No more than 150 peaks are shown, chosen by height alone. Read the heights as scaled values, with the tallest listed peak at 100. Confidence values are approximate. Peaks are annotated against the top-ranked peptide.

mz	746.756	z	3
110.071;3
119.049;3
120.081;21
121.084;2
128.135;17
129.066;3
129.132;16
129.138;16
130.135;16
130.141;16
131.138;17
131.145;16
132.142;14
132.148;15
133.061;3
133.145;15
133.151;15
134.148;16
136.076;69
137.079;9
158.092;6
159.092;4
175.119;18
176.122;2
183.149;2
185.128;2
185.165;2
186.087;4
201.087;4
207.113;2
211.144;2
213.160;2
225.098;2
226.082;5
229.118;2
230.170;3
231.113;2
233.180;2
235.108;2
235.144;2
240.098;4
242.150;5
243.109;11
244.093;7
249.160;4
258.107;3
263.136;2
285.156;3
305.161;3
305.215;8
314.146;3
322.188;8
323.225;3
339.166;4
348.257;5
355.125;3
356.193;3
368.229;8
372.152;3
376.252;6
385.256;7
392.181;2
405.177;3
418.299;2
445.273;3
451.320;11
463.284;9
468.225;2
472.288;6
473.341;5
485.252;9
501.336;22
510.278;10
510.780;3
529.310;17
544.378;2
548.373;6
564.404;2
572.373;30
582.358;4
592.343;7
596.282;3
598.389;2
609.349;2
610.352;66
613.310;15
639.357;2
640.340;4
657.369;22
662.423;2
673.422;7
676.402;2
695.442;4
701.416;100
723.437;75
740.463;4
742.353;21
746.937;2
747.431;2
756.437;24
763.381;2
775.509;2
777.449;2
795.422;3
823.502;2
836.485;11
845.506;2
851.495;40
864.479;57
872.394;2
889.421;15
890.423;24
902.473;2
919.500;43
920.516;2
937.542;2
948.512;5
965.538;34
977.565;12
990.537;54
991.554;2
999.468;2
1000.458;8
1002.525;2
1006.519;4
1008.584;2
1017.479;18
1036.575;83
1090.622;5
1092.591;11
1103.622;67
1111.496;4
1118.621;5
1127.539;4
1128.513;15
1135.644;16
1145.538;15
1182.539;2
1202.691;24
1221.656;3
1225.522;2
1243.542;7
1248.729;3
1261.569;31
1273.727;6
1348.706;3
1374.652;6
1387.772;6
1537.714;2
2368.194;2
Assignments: 175.12 (y_1 +R); 385.26 (y_3 +PL); 472.29 (y_4 +S); 529.31 (y_5 +G); 657.37 (y_6 +Q); 756.44 (y_7 +V); 919.50 (y_8 +Y); 990.54 (y_9 +A); 1103.62 (y_10 +L); 1202.69 (y_11 +V); 1273.73 (y_12 +A); 1387.77 (y_13 +N); 376.25 (b_1 +(tmtpro)-A); 463.28 (b_2 +S); 610.35 (b_3 +F); 723.44 (b_4 +L); 851.50 (b_5 +Q); 965.54 (b_6 +N); 1036.58 (b_7 +A); 1135.64 (b_8 +V); 1248.73 (b_9 +L); 158.09 (y_1-NH3); 368.23 (y_3-NH3); 639.36 (y_6-H2O); 640.34 (y_6-NH3); 902.47 (y_8-NH3); 445.27 (b_2-H2O); 592.34 (b_3-H2O); 948.51 (b_6-NH3); 1118.62 (b_8-NH3); 348.26 (a_1); 582.36 (a_3); 695.44 (a_4); 823.50 (a_5); 937.54 (a_6); 1008.58 (a_7); 183.15 (PL-CO internal); 185.13 (LA internal); 185.17 (VL-CO internal); 186.09 (NA internal); 207.11 (SF-CO internal); 211.14 (PL internal); 213.16 (VL internal); 235.11 (SF internal); 242.15 (LQ internal); 243.11 (QN internal); 285.16 (NAV internal); 314.15 (QNA internal); 356.19 (LQN internal); 120.08 (imm F); 136.08 (imm Y); 305.22 (tag ion); 128.14 (tag reporter); 129.13 (tag reporter); 129.14 (tag reporter); 130.14 (tag reporter); 130.14 (tag reporter); 131.14 (tag reporter); 131.15 (tag reporter); 132.14 (tag reporter); 132.15 (tag reporter); 133.15 (tag reporter); 133.15 (tag reporter); 134.15 (tag reporter); 121.08 (imm F iso1); 137.08 (imm Y iso1); 176.12 (y_1 iso1)
Proposed sequence: (tmtpro)-ASFLQNAVLAYVQGSPLR
P(correct): 99%
Modifications: a TMTpro tag on the N-terminus; Calculated mass: 2237.2493 Da; Measured neutral mass: 2237.246 Da

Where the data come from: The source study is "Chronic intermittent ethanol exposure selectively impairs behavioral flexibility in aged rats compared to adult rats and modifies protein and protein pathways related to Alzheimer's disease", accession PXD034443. This one is from Rattus norvegicus. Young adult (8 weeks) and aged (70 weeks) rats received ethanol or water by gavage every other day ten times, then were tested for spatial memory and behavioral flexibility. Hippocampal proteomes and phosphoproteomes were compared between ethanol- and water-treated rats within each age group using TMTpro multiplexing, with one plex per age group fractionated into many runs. The peptides come from proteins digested with trypsin. The instrument used was Q Exactive HF.